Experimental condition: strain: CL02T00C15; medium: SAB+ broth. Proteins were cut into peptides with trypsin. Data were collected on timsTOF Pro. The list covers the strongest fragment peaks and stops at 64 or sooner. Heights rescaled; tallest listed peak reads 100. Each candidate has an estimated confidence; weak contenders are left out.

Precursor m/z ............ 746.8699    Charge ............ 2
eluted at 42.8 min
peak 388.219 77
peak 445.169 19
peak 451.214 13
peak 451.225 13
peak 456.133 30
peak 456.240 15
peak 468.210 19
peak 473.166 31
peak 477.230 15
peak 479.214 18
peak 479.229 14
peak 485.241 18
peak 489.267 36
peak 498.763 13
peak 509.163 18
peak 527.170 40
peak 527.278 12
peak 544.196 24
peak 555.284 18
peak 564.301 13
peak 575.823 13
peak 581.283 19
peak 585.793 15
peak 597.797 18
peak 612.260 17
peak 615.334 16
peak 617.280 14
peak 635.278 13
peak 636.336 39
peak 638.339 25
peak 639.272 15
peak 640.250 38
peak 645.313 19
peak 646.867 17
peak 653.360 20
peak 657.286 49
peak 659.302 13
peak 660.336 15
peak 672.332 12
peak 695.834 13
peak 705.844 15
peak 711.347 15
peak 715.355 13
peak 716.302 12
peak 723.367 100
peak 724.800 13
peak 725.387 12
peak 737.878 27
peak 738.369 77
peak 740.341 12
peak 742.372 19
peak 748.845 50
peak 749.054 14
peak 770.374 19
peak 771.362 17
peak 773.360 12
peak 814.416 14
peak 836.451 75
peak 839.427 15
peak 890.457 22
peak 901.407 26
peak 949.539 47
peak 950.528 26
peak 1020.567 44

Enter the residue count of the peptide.
It contains 15 residues.

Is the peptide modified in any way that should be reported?
No, nothing to report.

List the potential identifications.
GDGNEALLSFTPGSK [secure, 99%]

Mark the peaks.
{"y4": 388.219, "a5": 445.169, "b5-NH3": 456.133, "b5": 473.166, "y5": 489.267, "b6-NH3": 527.170, "b6": 544.196, "y6": 636.336, "b7-H2O": 639.272, "b7-NH3": 640.250, "b7": 657.286, "y7": 723.367, "a8": 742.372, "b8": 770.374, "y8": 836.451, "y9": 949.539, "y10": 1020.567}